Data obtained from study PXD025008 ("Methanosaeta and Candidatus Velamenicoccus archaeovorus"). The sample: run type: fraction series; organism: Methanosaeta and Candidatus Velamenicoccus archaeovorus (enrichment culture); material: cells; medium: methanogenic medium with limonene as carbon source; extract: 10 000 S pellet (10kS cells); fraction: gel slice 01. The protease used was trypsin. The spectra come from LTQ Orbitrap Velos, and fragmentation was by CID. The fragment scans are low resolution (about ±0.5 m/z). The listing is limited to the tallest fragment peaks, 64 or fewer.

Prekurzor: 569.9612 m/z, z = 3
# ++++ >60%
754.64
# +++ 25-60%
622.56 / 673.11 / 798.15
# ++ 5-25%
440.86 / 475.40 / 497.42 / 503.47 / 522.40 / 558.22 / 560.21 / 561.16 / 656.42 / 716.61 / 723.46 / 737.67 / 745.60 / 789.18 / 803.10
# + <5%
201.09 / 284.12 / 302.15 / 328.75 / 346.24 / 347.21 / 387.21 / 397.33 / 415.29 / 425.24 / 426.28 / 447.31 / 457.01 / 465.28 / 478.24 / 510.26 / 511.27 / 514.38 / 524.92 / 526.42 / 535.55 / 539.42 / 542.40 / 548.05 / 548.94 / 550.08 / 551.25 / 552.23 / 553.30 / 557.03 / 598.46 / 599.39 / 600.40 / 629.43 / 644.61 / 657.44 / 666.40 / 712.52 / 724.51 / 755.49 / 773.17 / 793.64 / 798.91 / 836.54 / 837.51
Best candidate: ISYTLSYSHPVLGDR
Confidence: 99%
PTMs: none
Theoretical neutral mass: 1706.8628 Da
Error: -0.6 ppm
Matched intensity: 63%
Bond coverage: 8 of 14
Measured neutral mass: 1706.862 Da
Fragment assignments:
y6: 656.42
y7++: 397.33
y8++: 440.86
y9++: 522.40
y11++: 622.56
y12++: 673.11
y13++: 754.64
y13+++: 503.47
y14++: 798.15
b2: 201.09
b4: 465.28
y13-H2O++: 745.60
y14-H2O++: 789.18
b3-H2O: 346.24
b4-H2O: 447.31
b5-H2O: 560.21
y6 isotope: 657.44